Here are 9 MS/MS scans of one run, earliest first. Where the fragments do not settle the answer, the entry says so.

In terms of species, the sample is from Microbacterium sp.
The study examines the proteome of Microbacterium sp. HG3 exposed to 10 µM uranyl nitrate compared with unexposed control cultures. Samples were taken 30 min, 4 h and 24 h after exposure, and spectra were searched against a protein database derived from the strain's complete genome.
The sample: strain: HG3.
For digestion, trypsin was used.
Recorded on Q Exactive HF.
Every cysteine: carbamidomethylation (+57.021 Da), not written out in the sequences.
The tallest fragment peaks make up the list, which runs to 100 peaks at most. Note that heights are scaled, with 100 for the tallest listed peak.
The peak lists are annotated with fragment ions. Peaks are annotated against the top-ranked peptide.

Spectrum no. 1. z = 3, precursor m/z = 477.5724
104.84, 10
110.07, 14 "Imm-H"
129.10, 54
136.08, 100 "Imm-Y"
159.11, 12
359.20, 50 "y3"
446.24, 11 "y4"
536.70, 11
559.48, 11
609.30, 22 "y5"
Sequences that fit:
1. IAHGVDTGAYSPSR (about even, 60%)

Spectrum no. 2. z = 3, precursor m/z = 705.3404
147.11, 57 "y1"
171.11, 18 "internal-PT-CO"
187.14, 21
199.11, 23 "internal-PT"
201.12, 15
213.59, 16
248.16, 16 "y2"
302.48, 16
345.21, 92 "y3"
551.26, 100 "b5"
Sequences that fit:
1. (pyro)-QARPDYRPDVQEAMEPTK (about even, 60%)

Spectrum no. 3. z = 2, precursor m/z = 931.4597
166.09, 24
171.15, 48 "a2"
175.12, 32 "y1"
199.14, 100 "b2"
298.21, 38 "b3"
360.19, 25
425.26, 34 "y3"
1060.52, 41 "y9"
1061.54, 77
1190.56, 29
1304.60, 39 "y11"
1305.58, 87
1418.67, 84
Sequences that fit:
1. VVVM(ox)LDEGGTQEYHLR (highly likely, 90%)
Formula: C80H128N22O27S
Precursor error: +0.5 ppm
Bond coverage: 6 of 15
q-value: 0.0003
Order taken from the database: M4-L5, D6-E7, G8-Y13, H14-L15

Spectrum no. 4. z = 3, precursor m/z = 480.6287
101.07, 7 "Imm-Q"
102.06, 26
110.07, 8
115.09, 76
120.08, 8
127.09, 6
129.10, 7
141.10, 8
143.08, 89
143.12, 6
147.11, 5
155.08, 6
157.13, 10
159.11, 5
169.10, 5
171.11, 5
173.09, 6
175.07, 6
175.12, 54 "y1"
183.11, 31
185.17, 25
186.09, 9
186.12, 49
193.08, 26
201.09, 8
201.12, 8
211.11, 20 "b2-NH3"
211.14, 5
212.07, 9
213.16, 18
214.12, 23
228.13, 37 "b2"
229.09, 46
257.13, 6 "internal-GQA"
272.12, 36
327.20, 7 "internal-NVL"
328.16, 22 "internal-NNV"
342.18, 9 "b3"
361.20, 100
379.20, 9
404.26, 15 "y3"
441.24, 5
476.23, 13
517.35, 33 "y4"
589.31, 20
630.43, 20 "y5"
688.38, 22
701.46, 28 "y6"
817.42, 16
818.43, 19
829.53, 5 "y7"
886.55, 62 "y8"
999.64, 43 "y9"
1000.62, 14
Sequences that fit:
1. INNVLGQALLTKR (almost certain, 99%)
Formula: C63H114N20O18
Precursor error: +1.6 ppm
Bond coverage: 10 of 12
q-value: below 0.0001
Order taken from the database: I1-N2, T11-K12
Apparently also in the isolation window: AAEVLDWR/2 at m/z 480.25, with b2 143.08, b3 272.12, y2 361.20, y3 476.23, y4 589.31, y5 688.38, y6 817.42

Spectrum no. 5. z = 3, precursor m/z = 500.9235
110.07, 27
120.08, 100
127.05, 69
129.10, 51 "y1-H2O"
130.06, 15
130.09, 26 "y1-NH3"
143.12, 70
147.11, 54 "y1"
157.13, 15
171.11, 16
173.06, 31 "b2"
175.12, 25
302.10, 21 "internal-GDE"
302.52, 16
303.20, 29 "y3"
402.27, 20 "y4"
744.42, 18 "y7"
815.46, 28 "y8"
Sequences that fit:
1. GDGDEVLANDLVGVK (highly likely, 90%)
Formula: C63H105N17O25
Precursor error: +1.3 ppm
Bond coverage: 6 of 14
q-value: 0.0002
Order taken from the database: G1-D2, G3-L7, N9-L11, G13-V14

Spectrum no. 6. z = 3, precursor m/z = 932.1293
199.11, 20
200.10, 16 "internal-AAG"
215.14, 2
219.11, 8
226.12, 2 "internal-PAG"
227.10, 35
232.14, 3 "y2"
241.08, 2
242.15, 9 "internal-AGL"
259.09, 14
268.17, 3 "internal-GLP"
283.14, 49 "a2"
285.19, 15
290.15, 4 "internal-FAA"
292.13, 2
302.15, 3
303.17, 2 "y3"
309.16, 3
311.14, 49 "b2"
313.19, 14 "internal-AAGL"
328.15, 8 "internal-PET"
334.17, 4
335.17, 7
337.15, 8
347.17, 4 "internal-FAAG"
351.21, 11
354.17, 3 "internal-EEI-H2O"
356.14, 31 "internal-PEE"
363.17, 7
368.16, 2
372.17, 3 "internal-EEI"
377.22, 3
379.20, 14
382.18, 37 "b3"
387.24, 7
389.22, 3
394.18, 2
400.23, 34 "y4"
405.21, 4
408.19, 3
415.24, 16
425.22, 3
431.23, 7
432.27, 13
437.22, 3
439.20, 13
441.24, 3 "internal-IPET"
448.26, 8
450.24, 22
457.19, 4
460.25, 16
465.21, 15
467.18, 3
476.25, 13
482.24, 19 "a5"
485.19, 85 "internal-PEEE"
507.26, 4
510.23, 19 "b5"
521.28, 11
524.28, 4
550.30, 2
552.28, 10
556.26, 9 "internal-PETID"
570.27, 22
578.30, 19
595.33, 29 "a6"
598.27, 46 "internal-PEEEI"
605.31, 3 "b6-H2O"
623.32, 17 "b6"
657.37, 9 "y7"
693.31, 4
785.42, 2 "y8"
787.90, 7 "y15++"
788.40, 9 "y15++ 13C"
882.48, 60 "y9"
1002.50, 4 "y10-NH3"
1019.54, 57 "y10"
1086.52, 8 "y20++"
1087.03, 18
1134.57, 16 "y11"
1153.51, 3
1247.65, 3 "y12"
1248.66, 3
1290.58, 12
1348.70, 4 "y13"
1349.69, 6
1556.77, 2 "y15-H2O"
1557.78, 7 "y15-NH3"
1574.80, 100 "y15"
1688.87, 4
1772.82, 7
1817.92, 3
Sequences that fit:
1. YFAAGLPEEEIPETIDHPQSGLPAGR (almost certain, 99%)
Formula: C125H188N32O41
Precursor error: +1.8 ppm
Bond coverage: 15 of 25
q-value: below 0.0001
Order taken from the database: Y1-F2, A4-G5, P7-I11, P12-E13, S20-L22, G25-R26

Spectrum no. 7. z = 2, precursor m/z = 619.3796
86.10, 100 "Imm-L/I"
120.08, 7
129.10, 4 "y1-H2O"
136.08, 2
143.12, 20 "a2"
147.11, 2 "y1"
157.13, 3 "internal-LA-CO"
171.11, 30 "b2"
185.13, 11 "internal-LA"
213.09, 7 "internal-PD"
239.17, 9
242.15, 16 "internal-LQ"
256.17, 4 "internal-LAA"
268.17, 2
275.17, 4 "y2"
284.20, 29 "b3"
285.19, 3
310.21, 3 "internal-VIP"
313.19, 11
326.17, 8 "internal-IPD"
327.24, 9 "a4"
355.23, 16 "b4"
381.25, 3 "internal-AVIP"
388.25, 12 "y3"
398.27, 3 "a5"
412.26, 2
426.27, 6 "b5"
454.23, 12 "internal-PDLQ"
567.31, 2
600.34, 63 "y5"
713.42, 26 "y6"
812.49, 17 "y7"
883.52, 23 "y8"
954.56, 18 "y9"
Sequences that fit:
1. GLLAAVIPDLQK (almost certain, 99%)
Formula: C57H100N14O16
Precursor error: +0.4 ppm
Bond coverage: 9 of 11
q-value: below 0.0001
Order taken from the database: G1-L2, P8-D9

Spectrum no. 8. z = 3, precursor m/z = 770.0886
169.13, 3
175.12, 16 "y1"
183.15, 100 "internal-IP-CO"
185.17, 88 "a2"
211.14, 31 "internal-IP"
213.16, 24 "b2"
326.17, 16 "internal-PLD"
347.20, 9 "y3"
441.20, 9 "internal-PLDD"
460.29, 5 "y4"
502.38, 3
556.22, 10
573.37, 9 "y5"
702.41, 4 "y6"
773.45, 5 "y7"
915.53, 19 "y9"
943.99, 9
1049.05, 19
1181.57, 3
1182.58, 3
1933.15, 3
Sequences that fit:
1. VIPLDDDGALRLDAAAELITAR (highly likely, 90%)
Formula: C100H170N28O34
Precursor error: +0.2 ppm
Bond coverage: 8 of 21
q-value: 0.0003
Order taken from the database: V1-I2, P3-D13, T20-A21

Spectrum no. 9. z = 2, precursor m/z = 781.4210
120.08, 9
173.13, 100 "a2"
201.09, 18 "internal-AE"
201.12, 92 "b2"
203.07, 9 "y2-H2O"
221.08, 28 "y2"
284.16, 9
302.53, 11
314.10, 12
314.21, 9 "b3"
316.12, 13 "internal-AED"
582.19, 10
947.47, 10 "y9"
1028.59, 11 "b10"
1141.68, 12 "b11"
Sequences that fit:
1. SILSTLVKDALAEDS (highly likely, 90%)
Formula: C67H116N16O26
Precursor error: +1.8 ppm
Bond coverage: 6 of 14
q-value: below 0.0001
Order taken from the database: S1-I2, S4-L6, V7-A10, A12-E13, D14-S15